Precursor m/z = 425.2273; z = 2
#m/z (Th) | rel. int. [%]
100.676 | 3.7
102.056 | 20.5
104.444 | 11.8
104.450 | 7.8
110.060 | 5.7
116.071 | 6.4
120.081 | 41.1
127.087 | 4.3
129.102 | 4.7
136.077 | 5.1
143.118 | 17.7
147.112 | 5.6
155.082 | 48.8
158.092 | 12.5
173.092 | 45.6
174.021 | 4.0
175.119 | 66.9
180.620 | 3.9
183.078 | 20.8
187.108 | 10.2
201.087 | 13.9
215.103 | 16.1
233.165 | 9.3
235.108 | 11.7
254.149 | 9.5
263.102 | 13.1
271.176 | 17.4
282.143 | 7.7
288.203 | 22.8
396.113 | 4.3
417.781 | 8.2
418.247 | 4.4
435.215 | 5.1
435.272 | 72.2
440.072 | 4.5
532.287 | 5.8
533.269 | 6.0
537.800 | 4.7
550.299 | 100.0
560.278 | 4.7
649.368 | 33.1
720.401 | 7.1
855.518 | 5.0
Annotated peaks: y1 +R = 175.119 | y2 +L = 288.203 | y3 +F = 435.272 | y4 +D = 550.299 | y5 +V = 649.368 | y6 +A = 720.401 | b2 +EA = 201.087 | y1-NH3 = 158.092 | y2-NH3 = 271.176 | y3-NH3 = 418.247 | y4-H2O = 532.287 | y4-NH3 = 533.269 | b2-H2O = 183.078 | b3-H2O = 282.143 | a1 = 102.056 | a2 = 173.092 | internal VD-CO = 187.108 | internal VD = 215.103 | internal DF-CO = 235.108 | internal DF = 263.102 | imm F = 120.081
Best hit: EAVDFLR
Match confidence: 0.99
Molecular formula: C38H60N10O12
Intensity explained: 75%
Bonds covered: 6 of 6
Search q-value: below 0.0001
Taxon: Bordetella bronchiseptica
Precursor neutral mass: 848.440 Da
Order taken from the database: none

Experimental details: The analysed material came from Bordetella bronchiseptica. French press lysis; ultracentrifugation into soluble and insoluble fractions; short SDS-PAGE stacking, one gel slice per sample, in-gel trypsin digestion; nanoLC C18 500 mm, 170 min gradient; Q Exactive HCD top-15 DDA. Recorded for this sample: material: cells; medium: Stainer-Scholte medium. Cleaved with trypsin. Acquisition instrument: Q Exactive.